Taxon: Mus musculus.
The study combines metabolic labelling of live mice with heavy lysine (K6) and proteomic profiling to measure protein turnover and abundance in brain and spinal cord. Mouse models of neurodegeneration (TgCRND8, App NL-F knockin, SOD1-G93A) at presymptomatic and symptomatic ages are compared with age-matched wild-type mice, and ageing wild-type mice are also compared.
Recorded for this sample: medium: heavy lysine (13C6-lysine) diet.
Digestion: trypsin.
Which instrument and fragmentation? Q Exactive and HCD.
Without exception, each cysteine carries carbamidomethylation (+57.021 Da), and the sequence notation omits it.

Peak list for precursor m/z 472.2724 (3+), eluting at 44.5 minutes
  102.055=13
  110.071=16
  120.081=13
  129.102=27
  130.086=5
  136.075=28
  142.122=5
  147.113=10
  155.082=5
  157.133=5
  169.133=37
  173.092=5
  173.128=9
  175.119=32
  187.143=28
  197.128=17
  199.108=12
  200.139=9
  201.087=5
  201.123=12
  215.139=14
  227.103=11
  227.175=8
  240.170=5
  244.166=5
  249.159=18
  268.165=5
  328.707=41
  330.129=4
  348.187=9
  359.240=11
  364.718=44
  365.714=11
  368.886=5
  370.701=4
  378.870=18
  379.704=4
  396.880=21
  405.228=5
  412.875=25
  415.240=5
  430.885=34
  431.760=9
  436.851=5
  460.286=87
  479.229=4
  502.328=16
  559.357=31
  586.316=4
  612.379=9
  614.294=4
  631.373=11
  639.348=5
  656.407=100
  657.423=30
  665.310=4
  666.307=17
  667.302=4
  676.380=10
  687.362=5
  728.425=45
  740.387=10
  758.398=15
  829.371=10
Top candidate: KKAEEATPVTALR via the M+1 peak (0.90)
Modifications: none
Calculated mass: 1412.7987 Da
Share of listed intensity explained: 38%
Bonds covered: 7 of 12
Observed mass: 1413.795 Da (M+1 peak)
Stretches of unproven order: A3-E5, A6-T7, A11-L12
Explained peaks: 102.055 -> imm(E); 129.102 -> b2 2+; 175.119 -> y1; 240.170 -> b2-NH3; 328.707 -> y6 2+; 330.129 -> int. AEE; 359.240 -> y3; 370.701 -> b7-H2O 2+; 379.704 -> b7 2+; 460.286 -> y4; 559.357 -> y5; 586.316 -> b5; 639.348 -> b6-H2O; 656.407 -> y6; 740.387 -> b7-H2O; 758.398 -> b7